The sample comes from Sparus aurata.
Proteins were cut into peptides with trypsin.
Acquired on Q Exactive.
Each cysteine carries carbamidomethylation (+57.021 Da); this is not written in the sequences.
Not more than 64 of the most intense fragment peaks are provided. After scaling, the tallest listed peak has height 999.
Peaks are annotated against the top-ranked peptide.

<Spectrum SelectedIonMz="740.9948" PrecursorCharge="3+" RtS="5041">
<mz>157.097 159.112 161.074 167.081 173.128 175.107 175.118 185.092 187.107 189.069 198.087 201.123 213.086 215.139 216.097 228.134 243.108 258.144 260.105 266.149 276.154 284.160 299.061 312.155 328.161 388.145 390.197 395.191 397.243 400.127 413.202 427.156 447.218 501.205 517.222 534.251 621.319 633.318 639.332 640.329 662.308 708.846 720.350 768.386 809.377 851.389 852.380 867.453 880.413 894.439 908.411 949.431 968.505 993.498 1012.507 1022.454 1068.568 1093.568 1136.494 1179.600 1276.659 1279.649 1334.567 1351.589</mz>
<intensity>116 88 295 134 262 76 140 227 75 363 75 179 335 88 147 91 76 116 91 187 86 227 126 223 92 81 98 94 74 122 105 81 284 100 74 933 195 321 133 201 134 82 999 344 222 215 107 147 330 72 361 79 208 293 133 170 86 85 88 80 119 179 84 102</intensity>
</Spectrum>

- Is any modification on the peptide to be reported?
  No modification to report.

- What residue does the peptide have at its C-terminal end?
  It is lysine (K).

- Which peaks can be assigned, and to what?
  y2 276.154
y3 390.197
y4 447.218
y5 534.251
y6 633.318
y7 720.350
y8 851.389
y9 908.411
y10 1022.454
y11 1136.494
y14 1351.589
b2 189.069
b3 260.105
y2-H2O 258.144
y5-NH3 517.222
y14-NH3 1334.567
a2 161.074
internal GV 157.097
internal SV-CO 159.112
internal SV 187.107
internal TN-H2O 198.087
internal TN 216.097
internal SGNE 388.145

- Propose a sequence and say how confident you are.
  1. GMAGSFYGVGGTNNGMSVSGNEK, 0.99

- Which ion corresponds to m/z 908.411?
  At m/z 908.411: y9, corresponding to the last 9 residues (GMSVSGNEK), charge 1+.

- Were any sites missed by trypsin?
  Count: 0.

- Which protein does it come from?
  Keratin 97 (LOC115578798, A0A671TRP5), residues 47 to 69.

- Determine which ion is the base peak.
  m/z: 720.350 | Ion: y7 | Description: the last 7 residues (SVSGNEK), charge 1+